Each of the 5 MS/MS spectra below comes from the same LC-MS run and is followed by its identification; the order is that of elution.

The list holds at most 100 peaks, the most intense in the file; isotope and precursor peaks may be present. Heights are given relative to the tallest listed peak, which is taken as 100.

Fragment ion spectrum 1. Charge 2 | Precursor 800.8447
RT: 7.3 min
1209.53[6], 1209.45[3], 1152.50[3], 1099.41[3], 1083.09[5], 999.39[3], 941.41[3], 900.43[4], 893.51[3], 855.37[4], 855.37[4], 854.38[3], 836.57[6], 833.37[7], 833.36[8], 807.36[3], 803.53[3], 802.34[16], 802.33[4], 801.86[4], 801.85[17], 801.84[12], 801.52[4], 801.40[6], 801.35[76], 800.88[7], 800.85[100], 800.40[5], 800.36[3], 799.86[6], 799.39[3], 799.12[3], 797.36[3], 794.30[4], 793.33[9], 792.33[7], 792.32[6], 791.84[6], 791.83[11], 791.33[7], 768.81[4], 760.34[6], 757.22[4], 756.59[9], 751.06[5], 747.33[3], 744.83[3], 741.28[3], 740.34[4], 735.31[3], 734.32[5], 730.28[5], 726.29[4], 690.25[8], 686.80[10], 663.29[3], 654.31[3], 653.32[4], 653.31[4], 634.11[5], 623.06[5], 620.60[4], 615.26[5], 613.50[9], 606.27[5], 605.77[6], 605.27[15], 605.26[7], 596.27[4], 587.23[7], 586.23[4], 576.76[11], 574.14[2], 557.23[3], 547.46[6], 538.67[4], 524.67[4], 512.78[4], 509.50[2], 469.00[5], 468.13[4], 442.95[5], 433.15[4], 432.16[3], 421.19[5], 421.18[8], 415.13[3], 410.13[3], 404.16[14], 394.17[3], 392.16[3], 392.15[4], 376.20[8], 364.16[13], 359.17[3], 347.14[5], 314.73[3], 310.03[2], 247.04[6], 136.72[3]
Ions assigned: 359.17 y4-17, 376.20 y4, 392.16 b4, 432.16 b5-17, 576.76 y14(2+), 586.23 b7-17, 596.27 y6, 605.27 y15(2+), 605.77 y15(2+) 13C, 606.27 y15(2+) 13C2, 653.31 y7, 654.31 y7 13C, 686.80 y16(2+), 730.28 b9-17, 735.31 y17-17(2+), 740.34 y8, 791.84 precursor-18(2+), 792.32 precursor-17(2+), 797.36 y9, 800.85 precursor(2+), 801.35 precursor(2+) 13C, 854.38 y10, 941.41 y11, 1152.50 y14, 1209.53 y15
Ranked matches:
#1 GGNYGPGGSGGSGGYGGRS (very strong)

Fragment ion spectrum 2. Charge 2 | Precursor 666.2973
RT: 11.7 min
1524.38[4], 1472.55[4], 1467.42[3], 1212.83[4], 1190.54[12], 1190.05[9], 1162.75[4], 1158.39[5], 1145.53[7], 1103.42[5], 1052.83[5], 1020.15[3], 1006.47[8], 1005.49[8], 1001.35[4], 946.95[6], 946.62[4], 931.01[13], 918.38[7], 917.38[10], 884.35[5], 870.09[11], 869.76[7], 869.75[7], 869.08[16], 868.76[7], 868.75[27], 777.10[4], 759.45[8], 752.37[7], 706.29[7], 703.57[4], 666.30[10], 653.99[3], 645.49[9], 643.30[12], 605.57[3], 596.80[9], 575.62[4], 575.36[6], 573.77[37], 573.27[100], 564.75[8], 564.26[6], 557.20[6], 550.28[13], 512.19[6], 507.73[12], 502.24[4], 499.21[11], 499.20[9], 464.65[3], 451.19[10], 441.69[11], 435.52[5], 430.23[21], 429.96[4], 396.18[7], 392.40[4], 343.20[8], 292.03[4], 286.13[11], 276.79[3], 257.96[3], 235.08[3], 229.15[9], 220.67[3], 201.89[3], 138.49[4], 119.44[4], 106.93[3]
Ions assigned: 229.15 y2, 343.20 y4, 430.23 y5, 499.21 b5, 564.26 y12-18(2+), 564.75 y12-17(2+), 573.27 y12(2+), 573.77 y12(2+) 13C, 666.30 precursor(2+), 884.35 b9-18, 1103.42 b12, 1145.53 y12
Ranked matches:
#1 ADPNTCKGDSGGPL (strong)

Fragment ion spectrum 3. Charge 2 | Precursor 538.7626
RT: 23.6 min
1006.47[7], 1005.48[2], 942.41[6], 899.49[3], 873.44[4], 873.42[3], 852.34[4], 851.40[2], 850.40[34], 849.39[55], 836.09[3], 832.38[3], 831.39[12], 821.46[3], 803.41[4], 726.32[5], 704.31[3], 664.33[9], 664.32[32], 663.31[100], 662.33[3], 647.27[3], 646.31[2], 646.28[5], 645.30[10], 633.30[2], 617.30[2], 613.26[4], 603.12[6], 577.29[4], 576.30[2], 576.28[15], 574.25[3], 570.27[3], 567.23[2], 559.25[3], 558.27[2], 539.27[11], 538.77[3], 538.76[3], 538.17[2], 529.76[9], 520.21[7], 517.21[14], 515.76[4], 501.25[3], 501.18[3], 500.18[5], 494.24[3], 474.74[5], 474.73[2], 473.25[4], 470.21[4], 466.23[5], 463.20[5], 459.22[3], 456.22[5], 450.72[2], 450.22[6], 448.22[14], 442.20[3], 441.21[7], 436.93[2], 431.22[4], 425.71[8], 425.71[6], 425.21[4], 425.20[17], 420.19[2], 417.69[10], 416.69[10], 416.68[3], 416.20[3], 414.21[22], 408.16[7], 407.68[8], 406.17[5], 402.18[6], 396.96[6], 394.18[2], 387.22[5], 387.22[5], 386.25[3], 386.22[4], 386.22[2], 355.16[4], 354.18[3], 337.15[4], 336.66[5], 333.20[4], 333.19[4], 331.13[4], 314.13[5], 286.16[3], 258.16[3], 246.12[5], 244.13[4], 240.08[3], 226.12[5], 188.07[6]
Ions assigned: 244.13 internal-DK, 331.13 internal-SQD, 333.19 y2, 386.22 a4, 402.18 internal-WSQ, 414.21 b4, 416.69 y6-17(2+), 425.20 y6(2+), 425.71 y6(2+) 13C, 448.22 y3, 459.22 internal-SQDK, 473.25 a5, 474.73 y7(2+), 494.24 y8-18(2+), 501.25 b5, 529.76 precursor-18(2+), 538.77 precursor(2+), 558.27 y4-18, 559.25 y4-17, 576.28 y4, 645.30 y5-18, 646.28 y5-17, 646.31 y5-18 13C, 663.31 y5, 664.32 y5 13C, 726.32 b7-18, 831.39 y6-18, 849.39 y6, 850.40 y6 13C, 851.40 y6 13C2, 1005.48 y8
Ranked matches:
#1 AGVWSQDKW (very strong)

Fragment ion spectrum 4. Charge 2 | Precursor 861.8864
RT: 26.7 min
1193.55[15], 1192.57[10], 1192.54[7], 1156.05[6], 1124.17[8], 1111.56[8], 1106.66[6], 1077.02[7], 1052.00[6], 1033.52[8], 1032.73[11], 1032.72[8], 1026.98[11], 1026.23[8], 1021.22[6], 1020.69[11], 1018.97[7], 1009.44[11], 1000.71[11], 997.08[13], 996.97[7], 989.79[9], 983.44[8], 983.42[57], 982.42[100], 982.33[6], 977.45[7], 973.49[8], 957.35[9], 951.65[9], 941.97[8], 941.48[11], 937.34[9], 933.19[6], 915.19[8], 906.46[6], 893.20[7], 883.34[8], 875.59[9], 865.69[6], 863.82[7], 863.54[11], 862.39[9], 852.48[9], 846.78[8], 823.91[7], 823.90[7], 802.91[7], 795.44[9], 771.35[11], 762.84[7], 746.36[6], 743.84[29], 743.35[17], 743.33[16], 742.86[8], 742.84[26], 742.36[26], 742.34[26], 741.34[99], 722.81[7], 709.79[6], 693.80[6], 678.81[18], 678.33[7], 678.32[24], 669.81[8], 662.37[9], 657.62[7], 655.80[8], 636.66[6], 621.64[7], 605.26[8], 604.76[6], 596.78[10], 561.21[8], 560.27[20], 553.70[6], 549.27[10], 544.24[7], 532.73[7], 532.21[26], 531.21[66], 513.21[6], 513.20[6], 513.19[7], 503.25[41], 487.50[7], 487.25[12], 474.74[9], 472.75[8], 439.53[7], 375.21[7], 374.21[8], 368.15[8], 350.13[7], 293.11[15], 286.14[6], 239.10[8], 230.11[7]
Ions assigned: 239.10 y2, 368.15 y3, 374.21 internal-PIY, 503.25 internal-PIYE, 513.20 b6-18, 531.21 b6, 532.21 b6 13C, 560.27 internal-PIYEG, 596.78 b12(2+), 669.81 b13-17(2+), 678.32 b13(2+), 678.81 b13(2+) 13C, 741.34 y6, 742.34 y6 13C, 762.84 b15-17(2+), 771.35 b15(2+), 883.34 b9, 982.42 b10, 983.42 b10 13C, 1192.57 b12
Ranked matches:
#1 DSGDGVTHNVPIYEGY (strong)

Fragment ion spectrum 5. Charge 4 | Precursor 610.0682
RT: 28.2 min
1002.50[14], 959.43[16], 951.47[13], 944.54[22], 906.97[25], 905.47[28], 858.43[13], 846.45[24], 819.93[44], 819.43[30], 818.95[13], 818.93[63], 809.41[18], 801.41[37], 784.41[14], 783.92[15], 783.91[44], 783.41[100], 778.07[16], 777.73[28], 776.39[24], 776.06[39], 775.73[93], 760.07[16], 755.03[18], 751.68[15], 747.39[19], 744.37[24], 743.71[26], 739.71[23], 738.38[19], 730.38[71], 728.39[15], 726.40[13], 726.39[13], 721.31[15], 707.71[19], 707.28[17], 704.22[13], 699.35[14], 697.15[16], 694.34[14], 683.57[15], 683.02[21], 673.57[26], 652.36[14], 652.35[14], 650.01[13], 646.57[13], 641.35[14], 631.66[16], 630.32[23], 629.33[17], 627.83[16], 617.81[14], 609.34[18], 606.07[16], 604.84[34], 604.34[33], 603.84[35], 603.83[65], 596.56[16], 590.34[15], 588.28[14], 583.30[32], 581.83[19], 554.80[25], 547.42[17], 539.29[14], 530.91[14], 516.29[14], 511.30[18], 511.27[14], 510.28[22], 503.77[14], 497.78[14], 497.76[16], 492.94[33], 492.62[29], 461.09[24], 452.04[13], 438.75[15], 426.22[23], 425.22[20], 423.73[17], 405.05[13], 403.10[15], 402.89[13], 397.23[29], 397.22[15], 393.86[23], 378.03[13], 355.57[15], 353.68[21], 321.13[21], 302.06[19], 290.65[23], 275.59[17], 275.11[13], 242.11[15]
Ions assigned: 353.68 b7-17(2+), 402.89 b11(3+), 425.22 b4, 603.84 b11(2+), 604.34 b11(2+) 13C, 604.84 b11(2+) 13C2, 629.33 y6, 641.35 b18(3+), 652.35 b12(2+), 730.38 y7, 783.41 b14(2+), 783.92 b14(2+) 13C, 801.41 y8, 818.93 b15(2+), 819.43 b15(2+) 13C, 819.93 b15(2+) 13C2
Ranked matches:
#1 LSSHIANVERVPFDAATLHTSTA (strong)

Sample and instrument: Derived from Mus musculus. The study builds a DIA-MS peptidomics workflow for mouse plasma, using organ-derived peptides to make empirical spectral libraries. Peptide extracts from plasma and eleven organs were acquired by DDA and DIA, used to build libraries, and then applied to plasma DIA data. Protease: none. What were the spectra measured on? timsTOF HT.